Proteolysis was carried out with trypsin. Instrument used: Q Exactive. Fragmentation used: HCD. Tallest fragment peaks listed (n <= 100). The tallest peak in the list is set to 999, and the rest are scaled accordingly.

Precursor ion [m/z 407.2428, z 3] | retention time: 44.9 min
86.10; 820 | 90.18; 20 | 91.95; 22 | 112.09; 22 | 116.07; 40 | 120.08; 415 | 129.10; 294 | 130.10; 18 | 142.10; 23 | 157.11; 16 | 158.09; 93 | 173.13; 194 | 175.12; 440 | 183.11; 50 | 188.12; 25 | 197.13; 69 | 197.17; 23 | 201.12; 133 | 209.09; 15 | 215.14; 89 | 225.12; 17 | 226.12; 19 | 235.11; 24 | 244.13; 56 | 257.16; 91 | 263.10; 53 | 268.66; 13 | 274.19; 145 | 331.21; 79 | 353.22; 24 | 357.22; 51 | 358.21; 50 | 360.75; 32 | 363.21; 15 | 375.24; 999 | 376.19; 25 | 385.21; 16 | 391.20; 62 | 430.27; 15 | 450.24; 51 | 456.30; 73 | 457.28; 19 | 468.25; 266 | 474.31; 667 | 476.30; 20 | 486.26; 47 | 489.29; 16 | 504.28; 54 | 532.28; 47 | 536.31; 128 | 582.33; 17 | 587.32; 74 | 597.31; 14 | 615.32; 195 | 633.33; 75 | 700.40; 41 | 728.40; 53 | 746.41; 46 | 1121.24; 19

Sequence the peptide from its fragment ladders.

The neutral mass is 1218.707 Da for the 3+ precursor at m/z 407.2428.

The y series goes from the C-terminus, and its starting value is water plus a proton (19.018):
y1 175.12: +156.10 = R
y2 274.19: +99.07 = V
y3 375.24: +101.05 = T
y4 474.31: +99.07 = V
From the end of the y ladder to the whole peptide (MH+): 745.40 = an unread stretch

Reading from the N-terminal end, the b series starts at a proton (1.007):
b? 486.26: +485.25 = an unread stretch
b? 633.33: +147.07 = F
b? 746.41: +113.08 = L/I

What the steps support is {485.25}FLVTVR; they leave the rest open. Leu and Ile weigh the same, so both are written L.

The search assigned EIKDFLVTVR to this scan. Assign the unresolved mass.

- EIKD: calculated 485.249, observed 485.25
Total: 1218.697 Da calculated, 1218.707 Da from the precursor.

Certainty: 99%
Fragment ions: immonium L/I (86.10), immonium R-NH3 (112.09), immonium F (120.08), y1-H2O (157.11), y1-NH3 (158.09), VT-CO internal (173.13), y1 (175.12), VT-H2O internal (183.11), y3^2+ (188.12), VT internal (201.12), a2 (215.14), b2-H2O (225.12), DF-CO internal (235.11), KD internal (244.13), y2-NH3 (257.16), DF internal (263.10), y2 (274.19), b3-H2O (353.22), y3-NH3 (358.21), y3 (375.24), DFL internal (376.19), KDF internal (391.20), y4-H2O (456.30), b4-H2O (468.25), y4 (474.31), b4 (486.26), y8^2+ (489.29), IKDF internal (504.28), b5-H2O (615.32), b5 (633.33), b6-H2O (728.40), b6 (746.41)